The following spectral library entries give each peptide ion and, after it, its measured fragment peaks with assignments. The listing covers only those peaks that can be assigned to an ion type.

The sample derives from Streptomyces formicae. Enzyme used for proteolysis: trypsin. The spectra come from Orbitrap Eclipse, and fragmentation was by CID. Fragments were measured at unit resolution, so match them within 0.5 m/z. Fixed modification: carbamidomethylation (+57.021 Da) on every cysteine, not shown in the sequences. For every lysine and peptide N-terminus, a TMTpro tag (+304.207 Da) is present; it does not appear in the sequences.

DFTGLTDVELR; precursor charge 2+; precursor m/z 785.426
	271.26|5 = y2-NH3
	288.20|33 = y2
	420.21|38 = b1
	516.36|82 = y4
	517.37|6 = y4 M+1
	567.22|14 = b2
	614.34|4 = y5-NH3
	668.35|13 = b3
	725.51|7 = b4
	776.39|46 = precursor-H2O^2+
	838.46|11 = b5
	902.52|14 = y8
	939.47|7 = b6
	1003.48|16 = y9
	1054.56|100 = b7
	1055.52|18 = b7 M+1
	1150.60|64 = y10
	1151.55|8 = y10 M+1
	1153.56|13 = b8
	1282.69|72 = b9
	1283.75|10 = b9 M+1
	1395.69|23 = b10
Match confidence: very high, 99%

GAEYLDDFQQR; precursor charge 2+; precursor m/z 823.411
	362.25|6 = b1
	433.27|7 = b2
	461.31|6 = y7^2+
	562.30|17 = b3
	578.27|76 = y4
	676.22|6 = y5-NH3
	693.33|71 = y5
	725.40|14 = b4
	808.29|7 = y6
	814.39|14 = precursor-H2O^2+
	921.34|6 = y7
	953.48|78 = b6
	954.48|5 = b6 M+1
	1068.48|100 = b7
	1069.31|6 = b7 M+1
	1084.47|19 = y8
	1195.55|11 = y9-H2O
	1213.50|8 = y9
	1215.56|12 = b8
	1284.59|12 = y10
	1343.57|12 = b9
	1471.68|13 = b10
Match confidence: very high, 99%

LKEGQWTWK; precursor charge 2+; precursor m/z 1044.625
	451.37|55 = y1
	637.38|61 = y2
	726.35|11 = b7^2+
	738.46|66 = y3
	819.40|26 = b8^2+
	822.58|13 = a2
	836.06|44 = y8^2+
	850.62|42 = b2
	924.57|44 = y4
	925.51|11 = y4 M+1
	951.59|12 = a3
	979.66|100 = b3
	1035.64|19 = precursor-H2O^2+
	1109.54|87 = y6
	1110.51|12 = y6 M+1
	1164.83|40 = b5
	1220.56|21 = y7-H2O
	1238.63|49 = y7
	1350.75|81 = b6
	1433.85|14 = b7-H2O
	1451.86|71 = b7
	1637.89|82 = b8
	1638.86|14 = b8 M+1
	1670.94|62 = y8
Match confidence: very high, 99%

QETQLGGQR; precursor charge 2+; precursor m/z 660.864
	400.15|8 = y4-NH3
	417.13|6 = y4
	433.29|21 = b1
	513.20|10 = y5-NH3
	530.33|15 = y5
	562.33|43 = b2
	652.34|100 = precursor-H2O^2+
	759.36|51 = y7
	791.42|35 = b4
	792.47|7 = b4 M+1
	888.46|35 = y8
	904.52|43 = b5
	961.51|17 = b6
	1018.59|11 = b7
	1146.57|47 = b8
Match confidence: very high, 99%